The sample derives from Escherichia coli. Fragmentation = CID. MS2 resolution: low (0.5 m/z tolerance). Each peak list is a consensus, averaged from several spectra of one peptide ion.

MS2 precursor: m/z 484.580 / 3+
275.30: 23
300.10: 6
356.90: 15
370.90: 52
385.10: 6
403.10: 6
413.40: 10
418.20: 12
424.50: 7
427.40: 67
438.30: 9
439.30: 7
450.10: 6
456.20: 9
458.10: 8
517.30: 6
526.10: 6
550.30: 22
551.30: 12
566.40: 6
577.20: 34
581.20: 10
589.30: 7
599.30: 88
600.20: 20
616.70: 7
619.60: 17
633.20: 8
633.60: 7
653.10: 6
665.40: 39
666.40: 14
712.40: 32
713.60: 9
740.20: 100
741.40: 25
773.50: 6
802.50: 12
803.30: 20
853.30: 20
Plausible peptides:
* GEDALIIYDDLSK [highly likely]
Formula: C64H102N14O24
Explained peaks:
b6++ 300.10
b7++ 356.90
y6++ 370.90
y7-H2O++ 418.20
y7++ 427.40
b8++ 438.30
y5 577.20
b6-H2O 581.20
b6 599.30
b6 iso1 600.20
y11++ 633.20
b7 712.40
b7 iso1 713.60
y6 740.20
y7 853.30